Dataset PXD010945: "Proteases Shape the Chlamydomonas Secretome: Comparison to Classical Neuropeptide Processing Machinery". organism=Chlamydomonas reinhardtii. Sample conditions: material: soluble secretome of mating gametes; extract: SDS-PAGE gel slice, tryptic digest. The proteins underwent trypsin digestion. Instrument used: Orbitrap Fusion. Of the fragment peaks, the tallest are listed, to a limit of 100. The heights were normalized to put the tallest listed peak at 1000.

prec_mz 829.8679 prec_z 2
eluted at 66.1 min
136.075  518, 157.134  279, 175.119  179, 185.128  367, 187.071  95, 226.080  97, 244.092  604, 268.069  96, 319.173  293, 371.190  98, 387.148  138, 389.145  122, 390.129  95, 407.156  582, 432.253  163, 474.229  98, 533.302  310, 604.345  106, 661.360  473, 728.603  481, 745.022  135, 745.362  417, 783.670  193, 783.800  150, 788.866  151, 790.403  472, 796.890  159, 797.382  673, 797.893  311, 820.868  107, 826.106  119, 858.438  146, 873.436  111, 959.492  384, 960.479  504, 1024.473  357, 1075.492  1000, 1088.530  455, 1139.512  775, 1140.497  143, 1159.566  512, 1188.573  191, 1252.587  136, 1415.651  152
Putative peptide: QDYIDSM(ox)EGATLSGR 99%
Modifications: oxidation on M7
Chemical formula: C67H107N19O28S
Theoretical neutral mass: 1657.7254 Da
Precursor error: -2.5 ppm
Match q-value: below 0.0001
Protein match: Zeta-carotene desaturase (CHLRE_07g314150v5, A8I647)
Residues: 539-553
Species: Chlamydomonas reinhardtii
Measured neutral mass: 1657.721 Da
Stretches of unproven order: Q1-D2, S6-M7, S13-G14
Peaks accounted for: 175.119 y1; 319.173 y3; 432.253 y4; 533.302 y5; 604.345 y6; 661.360 y7; 790.403 y8; 1024.473 y10; 1139.512 y11; 1252.587 y12; 1415.651 y13; 244.092 b2; 407.156 b3; 960.479 y10-CH4SO; 226.080 b2-H2O; 389.145 b3-H2O; 390.129 b3-NH3; 820.868 precursor-H2O++; 187.071 internal EG; 136.075 imm. Y